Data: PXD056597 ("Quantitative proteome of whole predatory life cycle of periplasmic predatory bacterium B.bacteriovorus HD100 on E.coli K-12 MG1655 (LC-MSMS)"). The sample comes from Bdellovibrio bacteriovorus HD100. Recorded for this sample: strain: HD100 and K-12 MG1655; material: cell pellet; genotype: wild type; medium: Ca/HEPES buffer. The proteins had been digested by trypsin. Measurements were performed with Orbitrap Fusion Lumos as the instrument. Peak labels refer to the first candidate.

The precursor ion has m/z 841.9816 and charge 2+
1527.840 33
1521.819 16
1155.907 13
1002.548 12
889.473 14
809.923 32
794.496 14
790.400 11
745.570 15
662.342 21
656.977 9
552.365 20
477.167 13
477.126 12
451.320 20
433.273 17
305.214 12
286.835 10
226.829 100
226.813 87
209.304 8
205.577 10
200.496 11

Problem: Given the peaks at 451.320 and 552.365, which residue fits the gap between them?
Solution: The gap is 101.045, which matches threonine (T), residue mass 101.048.

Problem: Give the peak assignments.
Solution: 451.32 -> y1 | 552.37 -> y2 | 794.50 -> y4 | 433.27 -> b1 | 662.34 -> b3 | 790.40 -> b4 | 889.47 -> b5 | 1002.55 -> b6 | 305.21 -> cleaved tag

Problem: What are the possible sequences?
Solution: [+304.2071]-QNDQVLETK[+304.2071] (0.99)

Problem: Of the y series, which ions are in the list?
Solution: y1, y2 and y4.